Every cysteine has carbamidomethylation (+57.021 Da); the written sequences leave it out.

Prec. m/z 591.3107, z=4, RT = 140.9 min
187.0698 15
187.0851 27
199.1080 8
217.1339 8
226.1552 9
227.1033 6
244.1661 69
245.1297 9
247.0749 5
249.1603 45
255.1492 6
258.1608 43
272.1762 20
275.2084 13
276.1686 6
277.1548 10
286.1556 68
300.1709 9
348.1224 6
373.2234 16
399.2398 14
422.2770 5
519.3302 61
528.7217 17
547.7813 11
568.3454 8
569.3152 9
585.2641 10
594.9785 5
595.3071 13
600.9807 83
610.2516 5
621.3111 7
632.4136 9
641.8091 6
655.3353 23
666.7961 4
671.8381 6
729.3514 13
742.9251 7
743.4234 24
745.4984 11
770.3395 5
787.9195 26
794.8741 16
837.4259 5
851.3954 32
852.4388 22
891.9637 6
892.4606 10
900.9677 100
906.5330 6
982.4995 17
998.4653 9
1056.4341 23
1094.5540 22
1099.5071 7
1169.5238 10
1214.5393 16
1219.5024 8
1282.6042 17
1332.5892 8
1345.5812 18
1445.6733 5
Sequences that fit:
1) VWIYPEGTRNDNGDLLPFKK (99%)
Mods: none | Formula: C109H164N28O31 | Backbone bonds with an ion: 11 of 19 | Source protein: 1-acyl-sn-glycerol-3-phosphate acyltransferase beta (Agpat2, Q8K3K7)
Annotated peaks: 187.07 = int(EG), 199.11 = int(PE-CO), 217.13 = int(PF-CO), 227.10 = int(PE), 245.13 = int(PF), 249.16 = int(IY-CO), 258.16 = a_2, 272.18 = int(WI-CO), 275.21 = y_2, 276.17 = int(FK), 277.15 = int(IY), 286.16 = b_2, 300.17 = int(WI), 373.22 = int(PFK), 399.24 = b_3, 422.28 = y_3, 519.33 = y_4, 600.98 = y_16 3+, 632.41 = y_5, 655.34 = y_17 3+, 745.50 = y_6, 787.92 = y_14 2+, 852.44 = y_15 2+, 891.96 = y_16-H2O 2+, 892.46 = y_16-NH3 2+, 900.97 = y_16 2+, 982.50 = y_17 2+, 1445.67 = b_12

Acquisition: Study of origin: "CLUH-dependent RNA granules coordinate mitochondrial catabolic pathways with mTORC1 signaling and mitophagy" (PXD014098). The sample was prepared from Mus musculus. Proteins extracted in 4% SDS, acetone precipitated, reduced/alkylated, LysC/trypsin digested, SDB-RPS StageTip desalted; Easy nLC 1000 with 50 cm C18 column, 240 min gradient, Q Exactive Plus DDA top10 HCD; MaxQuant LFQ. The sample: material: primary hepatocytes; genotype: liver-specific Cluh knockout. Proteins were subjected to digestion with trypsin. The fragmentation method was HCD.